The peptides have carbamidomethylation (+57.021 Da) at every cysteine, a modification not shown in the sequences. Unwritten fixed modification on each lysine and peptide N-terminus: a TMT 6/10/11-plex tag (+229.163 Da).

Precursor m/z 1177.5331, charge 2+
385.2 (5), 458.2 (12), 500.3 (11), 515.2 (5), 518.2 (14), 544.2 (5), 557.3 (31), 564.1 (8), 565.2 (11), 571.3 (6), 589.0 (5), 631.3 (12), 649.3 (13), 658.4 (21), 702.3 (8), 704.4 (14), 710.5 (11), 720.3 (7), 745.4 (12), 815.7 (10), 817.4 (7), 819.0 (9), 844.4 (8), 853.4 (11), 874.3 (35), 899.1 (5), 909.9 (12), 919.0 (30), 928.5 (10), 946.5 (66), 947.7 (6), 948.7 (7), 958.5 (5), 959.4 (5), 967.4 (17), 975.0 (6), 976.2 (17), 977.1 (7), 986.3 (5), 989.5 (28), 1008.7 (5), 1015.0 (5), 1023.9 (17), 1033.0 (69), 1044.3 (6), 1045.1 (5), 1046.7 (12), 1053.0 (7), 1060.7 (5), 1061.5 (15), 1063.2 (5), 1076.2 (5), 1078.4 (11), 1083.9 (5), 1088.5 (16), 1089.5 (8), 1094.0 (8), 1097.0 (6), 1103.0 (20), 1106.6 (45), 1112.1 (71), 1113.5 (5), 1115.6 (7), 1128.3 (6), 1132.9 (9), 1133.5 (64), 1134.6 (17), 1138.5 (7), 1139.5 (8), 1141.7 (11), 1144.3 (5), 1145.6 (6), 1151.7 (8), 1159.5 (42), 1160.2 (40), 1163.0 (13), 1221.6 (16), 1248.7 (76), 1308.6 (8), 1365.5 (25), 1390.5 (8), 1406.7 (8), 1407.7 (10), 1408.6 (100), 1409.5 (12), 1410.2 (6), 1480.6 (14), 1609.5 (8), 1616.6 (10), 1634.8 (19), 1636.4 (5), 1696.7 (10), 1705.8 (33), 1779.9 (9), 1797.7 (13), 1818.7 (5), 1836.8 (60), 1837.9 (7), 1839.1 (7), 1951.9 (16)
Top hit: EVVTSEDGSDCPEAMDLGTL
Match confidence: 99%
Molecular formula: C93[13C]4H157N22[15N]O40S2 | Theoretical neutral mass: 2353.0504 Da | Precursor error: +0.5 ppm | Matched intensity: 56% | Bond coverage: 14 of 19 | Protein match: Fibrinogen alpha chain (FGA, P02671) | Location: 481-500 | Species: Homo sapiens | Residues whose order the peaks leave open: E1-V2, P12-E13, L17-L20
Annotated peaks: 385.2 (y4-18), 458.2 (b2), 500.3 (y5-18), 518.2 (y5), 557.3 (b3), 631.3 (y6-18), 649.3 (y6), 658.4 (b4), 702.3 (y7-18), 720.3 (y7), 745.4 (b5), 874.3 (b6), 928.5 (y9-18), 946.5 (y9), 989.5 (b7), 1046.7 (b8), 1088.5 (y10-18), 1089.5 (y10-18 iso1), 1106.6 (y10), 1115.6 (b9-18), 1133.5 (b9), 1134.6 (b9 iso1), 1221.6 (y11), 1248.7 (b10), 1308.6 (y12), 1365.5 (y13), 1390.5 (b11-18), 1408.6 (b11), 1409.5 (b11 iso1), 1480.6 (y14), 1609.5 (y15), 1616.6 (b13-18), 1634.8 (b13), 1696.7 (y16), 1705.8 (b14), 1797.7 (y17), 1818.7 (b15-18), 1836.8 (b15), 1837.9 (b15 iso1), 1951.9 (b16)

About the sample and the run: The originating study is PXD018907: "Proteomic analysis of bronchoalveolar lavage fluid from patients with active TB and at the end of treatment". In terms of species, the sample is from Homo sapiens. Sample conditions: material: bronchoalveolar lavage fluid supernatant; mixed groups: active TB pretreatment and end of treatment in one TMT set; extract: albumin and IgG depleted, C18 StageTip fractionated peptides; fraction: fraction 1. Peptides were generated by digestion with trypsin. Data were collected with CID fragmentation on Orbitrap Fusion Lumos. Fragment m/z values are accurate only to about 0.5.